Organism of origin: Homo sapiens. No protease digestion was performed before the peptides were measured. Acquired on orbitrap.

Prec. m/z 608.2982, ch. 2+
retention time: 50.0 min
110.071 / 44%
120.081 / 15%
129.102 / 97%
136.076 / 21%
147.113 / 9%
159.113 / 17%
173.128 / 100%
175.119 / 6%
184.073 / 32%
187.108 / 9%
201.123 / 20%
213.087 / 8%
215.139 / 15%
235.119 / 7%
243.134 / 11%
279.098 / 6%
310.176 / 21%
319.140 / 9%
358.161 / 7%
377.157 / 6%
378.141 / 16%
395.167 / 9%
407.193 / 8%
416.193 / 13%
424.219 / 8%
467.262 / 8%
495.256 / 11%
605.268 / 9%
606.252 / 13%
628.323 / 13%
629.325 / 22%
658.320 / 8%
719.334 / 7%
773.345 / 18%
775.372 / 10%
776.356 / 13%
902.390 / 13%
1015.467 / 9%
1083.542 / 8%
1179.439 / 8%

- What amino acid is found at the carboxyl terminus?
  Lysine, written K.

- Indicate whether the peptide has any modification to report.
  Nope.

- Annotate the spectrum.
  m/z 173.128: a(2)+
m/z 129.102: y(1)-H2O+
m/z 136.076: immonium Y
m/z 310.176: y(2)+
m/z 201.123: b(2)+
m/z 773.345: y(6)+
m/z 902.390: y(7)+
m/z 495.256: y(4)+
m/z 1015.467: y(8)+
m/z 147.113: y(1)+
m/z 658.320: y(5)+
m/z 407.193: y(3)-NH3+
m/z 424.219: y(3)+
m/z 358.161: internal-LED

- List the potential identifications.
  SILEDYANYK
Est. probability: 99%
Not ruled out: none close